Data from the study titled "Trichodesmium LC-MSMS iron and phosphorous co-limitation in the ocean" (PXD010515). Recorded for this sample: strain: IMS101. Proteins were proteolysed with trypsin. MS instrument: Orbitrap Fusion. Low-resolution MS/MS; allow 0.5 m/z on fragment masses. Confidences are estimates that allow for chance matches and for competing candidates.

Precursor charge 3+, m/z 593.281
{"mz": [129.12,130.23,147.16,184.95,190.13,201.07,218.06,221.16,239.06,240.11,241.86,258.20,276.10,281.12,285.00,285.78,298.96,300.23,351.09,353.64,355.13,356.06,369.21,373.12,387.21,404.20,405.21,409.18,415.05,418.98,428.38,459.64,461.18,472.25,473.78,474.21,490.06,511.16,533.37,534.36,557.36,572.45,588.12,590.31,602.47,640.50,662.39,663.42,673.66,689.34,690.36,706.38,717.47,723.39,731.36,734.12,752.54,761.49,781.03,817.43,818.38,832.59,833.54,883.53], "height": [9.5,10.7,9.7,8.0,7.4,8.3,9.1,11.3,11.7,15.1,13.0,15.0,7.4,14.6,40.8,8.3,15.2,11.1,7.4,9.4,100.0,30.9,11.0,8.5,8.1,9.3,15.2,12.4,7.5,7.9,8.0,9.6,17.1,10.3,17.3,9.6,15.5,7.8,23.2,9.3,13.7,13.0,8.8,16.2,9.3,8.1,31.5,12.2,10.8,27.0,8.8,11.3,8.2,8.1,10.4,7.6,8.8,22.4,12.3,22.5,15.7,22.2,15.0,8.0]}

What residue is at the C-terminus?
Lysine (K).

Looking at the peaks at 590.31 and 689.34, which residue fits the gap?
Peak-to-peak difference 99.03; matches valine (V), residue mass 99.07.

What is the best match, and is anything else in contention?
GC(cam)DKEVQEAVEKEEK
Confidence in the match: 99%

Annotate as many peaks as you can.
[(147.16, "y1"), (190.13, "a2"), (218.06, "b2"), (258.20, "y2-H2O"), (276.10, "y2"), (387.21, "y3-H2O"), (405.21, "y3"), (409.18, "b7²⁺"), (461.18, "b4"), (473.78, "b8²⁺"), (533.37, "y4"), (534.36, "y4+i"), (590.31, "b5"), (662.39, "y5"), (663.42, "y5+i"), (689.34, "b6"), (690.36, "b6+i"), (723.39, "y12²⁺"), (761.49, "y6"), (781.03, "y13²⁺"), (817.43, "b7"), (832.59, "y7"), (833.54, "y7+i")]

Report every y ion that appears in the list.
y1, y2, y3, y4, y5, y6, y7, y12 and y13.

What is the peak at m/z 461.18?
That peak, m/z 461.18, is b4: the first 4 residues (GCDK), charge 1+.

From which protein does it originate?
protein O-GlcNAc transferase (Tery_2387, Q112G9), residues 286 to 300.